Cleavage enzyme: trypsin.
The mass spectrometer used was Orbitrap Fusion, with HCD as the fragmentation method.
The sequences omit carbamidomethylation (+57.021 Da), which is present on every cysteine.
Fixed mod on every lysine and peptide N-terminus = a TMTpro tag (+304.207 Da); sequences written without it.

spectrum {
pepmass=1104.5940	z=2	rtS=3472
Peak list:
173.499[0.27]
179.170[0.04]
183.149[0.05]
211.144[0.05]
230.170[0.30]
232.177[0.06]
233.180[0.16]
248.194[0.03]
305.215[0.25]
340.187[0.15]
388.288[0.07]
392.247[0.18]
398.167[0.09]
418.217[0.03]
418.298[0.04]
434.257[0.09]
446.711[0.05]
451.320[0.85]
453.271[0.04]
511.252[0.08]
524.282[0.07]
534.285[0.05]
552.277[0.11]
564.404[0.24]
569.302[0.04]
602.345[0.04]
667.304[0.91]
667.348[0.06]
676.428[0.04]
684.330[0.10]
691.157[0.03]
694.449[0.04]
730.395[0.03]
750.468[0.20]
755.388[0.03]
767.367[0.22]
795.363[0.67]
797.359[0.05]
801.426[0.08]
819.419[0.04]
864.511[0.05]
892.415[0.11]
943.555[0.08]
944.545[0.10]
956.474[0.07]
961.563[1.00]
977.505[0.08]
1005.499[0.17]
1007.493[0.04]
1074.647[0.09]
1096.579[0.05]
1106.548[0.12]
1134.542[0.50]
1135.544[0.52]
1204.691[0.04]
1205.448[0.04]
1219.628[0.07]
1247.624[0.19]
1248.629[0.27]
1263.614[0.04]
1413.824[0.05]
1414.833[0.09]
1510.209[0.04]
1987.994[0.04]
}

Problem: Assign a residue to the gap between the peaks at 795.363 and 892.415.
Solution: Observed difference: 97.052. Matching residue: proline (P). Residue mass: 97.053.

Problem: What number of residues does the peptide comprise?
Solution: Number of residues: 14.

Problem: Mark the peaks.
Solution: 451.320 is y1 +K, 564.404 is y2 +I, 750.468 is y4 +GE, 864.511 is y5 +N, 961.563 is y6 +P, 1074.647 is y7 +I, 602.345 is y8++ +E, 1413.824 is y10 +PL, 392.247 is b1 +S, 552.277 is b2 +C, 667.304 is b3 +D, 795.363 is b4 +Q, 892.415 is b5 +P, 1005.499 is b6 +L, 1134.542 is b7 +E, 1247.624 is b8 +I, 943.555 is y6-H2O, 944.545 is y6-NH3, 524.282 is a2, 767.367 is a4, 977.505 is a6, 1106.548 is a7, 1219.628 is a8, 183.149 is internal-PL-CO, 211.144 is internal-PL, 340.187 is internal-PLE, 398.167 is internal-PNGE, 453.271 is internal-PLEI, 511.252 is internal-PNGEI, 305.215 is intact tag, 1135.544 is b7 isotope, 1248.629 is b8 isotope, 1414.833 is y10 isotope

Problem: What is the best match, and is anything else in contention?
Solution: SCDQPLEIPNGEIK
Confidence in the match: 99%

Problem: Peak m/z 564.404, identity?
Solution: m/z 564.404 is identified as y2, representing the last 2 residues (IK), charge 1+.

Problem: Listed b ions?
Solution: b1, b2, b3, b4, b5, b6, b7 and b8.

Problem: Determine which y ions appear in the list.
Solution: y1, y2, y4, y5, y6, y7, y8 and y10.